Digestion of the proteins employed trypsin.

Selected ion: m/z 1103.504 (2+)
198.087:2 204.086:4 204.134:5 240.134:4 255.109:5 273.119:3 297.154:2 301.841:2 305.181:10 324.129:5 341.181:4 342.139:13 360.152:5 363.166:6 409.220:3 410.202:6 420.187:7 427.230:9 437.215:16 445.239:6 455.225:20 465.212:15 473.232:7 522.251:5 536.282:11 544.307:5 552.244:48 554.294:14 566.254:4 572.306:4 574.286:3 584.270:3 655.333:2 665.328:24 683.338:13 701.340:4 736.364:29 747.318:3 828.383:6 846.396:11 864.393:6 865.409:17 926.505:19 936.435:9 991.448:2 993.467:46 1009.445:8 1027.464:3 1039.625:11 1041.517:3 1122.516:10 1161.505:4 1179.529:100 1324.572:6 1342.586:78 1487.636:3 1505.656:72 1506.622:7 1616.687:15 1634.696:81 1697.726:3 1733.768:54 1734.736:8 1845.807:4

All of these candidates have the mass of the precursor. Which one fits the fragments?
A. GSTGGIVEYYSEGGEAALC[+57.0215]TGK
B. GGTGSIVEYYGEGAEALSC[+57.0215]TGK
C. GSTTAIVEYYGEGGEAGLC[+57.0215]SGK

B. Totals of matched b and y ions: 14 for A, 21 for B and 1 for C.

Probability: 99%
Annotated peaks:
198.087 b3-H2O
204.134 y2
255.109 b4-H2O
273.119 b4
305.181 y3
342.139 b5-H2O
360.152 b5
445.239 a6
455.225 b6-H2O
465.212 y4
473.232 b6
544.307 a7
552.244 y5
554.294 b7-H2O
572.306 b7
665.328 y6
683.338 b8-H2O
701.340 b8
736.364 y7
846.396 b9-H2O
865.409 y8
936.435 y9
993.467 y10
1027.464 b10
1122.516 y11
1179.529 y12
1324.572 y13-H2O
1342.586 y13
1487.636 y14-H2O
1505.656 y14
1616.687 y15-H2O
1634.696 y15
1733.768 y16